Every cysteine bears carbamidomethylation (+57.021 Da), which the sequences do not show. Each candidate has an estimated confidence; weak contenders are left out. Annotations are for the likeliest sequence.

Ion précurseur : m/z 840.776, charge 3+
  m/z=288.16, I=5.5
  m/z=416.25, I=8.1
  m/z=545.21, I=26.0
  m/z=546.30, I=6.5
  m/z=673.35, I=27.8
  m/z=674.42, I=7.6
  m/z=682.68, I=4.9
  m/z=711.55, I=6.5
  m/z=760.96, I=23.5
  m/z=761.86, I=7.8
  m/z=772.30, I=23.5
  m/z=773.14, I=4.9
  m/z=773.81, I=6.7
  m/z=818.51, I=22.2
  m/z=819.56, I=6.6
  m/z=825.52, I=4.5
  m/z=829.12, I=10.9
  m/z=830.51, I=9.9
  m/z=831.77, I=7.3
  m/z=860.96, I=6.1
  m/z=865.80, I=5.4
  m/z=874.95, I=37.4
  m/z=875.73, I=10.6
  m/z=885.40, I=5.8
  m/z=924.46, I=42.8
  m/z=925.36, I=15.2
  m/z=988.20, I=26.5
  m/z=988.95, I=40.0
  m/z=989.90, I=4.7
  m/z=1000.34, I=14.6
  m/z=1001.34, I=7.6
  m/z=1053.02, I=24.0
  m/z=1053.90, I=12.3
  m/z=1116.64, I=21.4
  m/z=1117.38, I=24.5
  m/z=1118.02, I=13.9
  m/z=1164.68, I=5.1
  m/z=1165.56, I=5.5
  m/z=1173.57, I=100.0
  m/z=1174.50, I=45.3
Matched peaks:
- 1173.57: b21 2+
- 924.46: b17 2+
- 988.95: b18 2+
- 874.95: b16 2+
- 673.35: y5
- 545.21: y4
- 1117.38: b20 2+
- 1053.02: b19 2+
- 772.30: y6
- 760.96: b14 2+
- 818.51: b15 2+
- 1000.34: y8
- 416.25: y3
- 674.42: y5 M+1
- 711.55: b13 2+
- 546.30: y4 M+1
- 885.40: y7
- 288.16: y2
- 1164.68: b21-H2O 2+
- 773.14: y6 M+1
- 682.68: b12 2+
Candidate sequences:
#1 VQVEHPVTEMITGVDIVQEQIR	0.90
Chemical formula: C109H182N30O36S; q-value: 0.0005

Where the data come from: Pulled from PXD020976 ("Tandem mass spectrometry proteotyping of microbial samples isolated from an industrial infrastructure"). Digestion protease: trypsin. What were the spectra measured on? LTQ Orbitrap. Expect fragment mass errors of up to 0.5 m/z.